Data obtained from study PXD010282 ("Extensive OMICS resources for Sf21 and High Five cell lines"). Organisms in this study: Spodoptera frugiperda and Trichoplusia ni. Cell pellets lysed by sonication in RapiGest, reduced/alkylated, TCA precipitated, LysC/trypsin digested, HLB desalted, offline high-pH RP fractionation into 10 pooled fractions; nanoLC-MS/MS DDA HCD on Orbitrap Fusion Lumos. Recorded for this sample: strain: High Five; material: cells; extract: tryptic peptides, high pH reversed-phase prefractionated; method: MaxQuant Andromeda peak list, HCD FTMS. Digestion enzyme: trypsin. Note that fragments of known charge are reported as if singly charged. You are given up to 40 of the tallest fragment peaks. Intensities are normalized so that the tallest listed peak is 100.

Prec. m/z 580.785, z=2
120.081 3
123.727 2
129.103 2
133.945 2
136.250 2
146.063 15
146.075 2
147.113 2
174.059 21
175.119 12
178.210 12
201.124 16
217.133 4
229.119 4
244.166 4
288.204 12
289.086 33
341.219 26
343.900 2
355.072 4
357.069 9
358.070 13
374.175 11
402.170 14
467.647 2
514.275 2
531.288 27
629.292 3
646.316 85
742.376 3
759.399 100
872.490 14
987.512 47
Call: [Acetyl]-MDLLDNEIR
Certainty: 0.99
Modified residues: acetylation on the N-terminus; Matched intensity: 82%; Backbone bonds with an ion: 7 of 8; Precursor neutral mass: 1159.555 Da; Residues whose order the peaks leave open: N6-E7
Ions assigned:
ion	m/z
a1	146.063
b1	174.059
y1	175.119
internal DL-CO	201.124
internal DL	229.119
y2	288.204
b2	289.086
a3	374.175
b3	402.170
y4	531.288
y5-NH3	629.292
y5	646.316
y6-NH3	742.376
y6	759.399
y7	872.490
y8	987.512